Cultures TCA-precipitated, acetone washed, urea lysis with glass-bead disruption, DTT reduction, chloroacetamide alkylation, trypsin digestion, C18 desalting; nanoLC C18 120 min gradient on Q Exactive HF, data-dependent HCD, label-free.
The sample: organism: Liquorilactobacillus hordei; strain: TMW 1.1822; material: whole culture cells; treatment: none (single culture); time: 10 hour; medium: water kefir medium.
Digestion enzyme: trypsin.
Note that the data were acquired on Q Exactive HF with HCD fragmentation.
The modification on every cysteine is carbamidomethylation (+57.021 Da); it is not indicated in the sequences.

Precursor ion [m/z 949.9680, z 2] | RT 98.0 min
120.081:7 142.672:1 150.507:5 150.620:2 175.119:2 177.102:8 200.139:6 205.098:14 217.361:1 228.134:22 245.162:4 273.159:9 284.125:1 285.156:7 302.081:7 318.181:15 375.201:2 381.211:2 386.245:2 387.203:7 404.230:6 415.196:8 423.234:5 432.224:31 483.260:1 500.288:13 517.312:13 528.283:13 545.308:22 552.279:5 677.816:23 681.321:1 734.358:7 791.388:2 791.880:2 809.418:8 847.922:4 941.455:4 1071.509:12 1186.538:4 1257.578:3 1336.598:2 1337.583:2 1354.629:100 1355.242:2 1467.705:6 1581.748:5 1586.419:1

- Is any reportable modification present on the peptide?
  No modifications to list.

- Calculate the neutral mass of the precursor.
  1897.921 Da. Working: subtract the proton mass 1.00728 from the m/z, then multiply by 2.

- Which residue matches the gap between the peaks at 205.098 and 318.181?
  Gap 113.083: leucine or isoleucine (L/I), residue mass 113.084.

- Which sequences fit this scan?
  - GFLNLPADFDKEEFTR (prob. 99%)

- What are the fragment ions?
  immonium F 120.081
y1 175.119
a2 177.102
int. LN-CO 200.139
b2 205.098
int. LN 228.134
int. PAD 284.125
b3 318.181
int. FLN 375.201
a4 404.230
b4-NH3 415.196
y3 423.234
b4 432.224
a5 517.312
b5-NH3 528.283
b5 545.308
y4 552.279
y11^2 677.816
y5 681.321
y12^2 734.358
y13^2 791.388
y6 809.418
y14^2 847.922
precursor-NH3^2 941.455
y8 1071.509
y9 1186.538
y10 1257.578
y11 1354.629
y12 1467.705
y13 1581.748

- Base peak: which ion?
  Peak m/z 1354.629 -> y11: the last 11 residues (PADFDKEEFTR), charge 1+.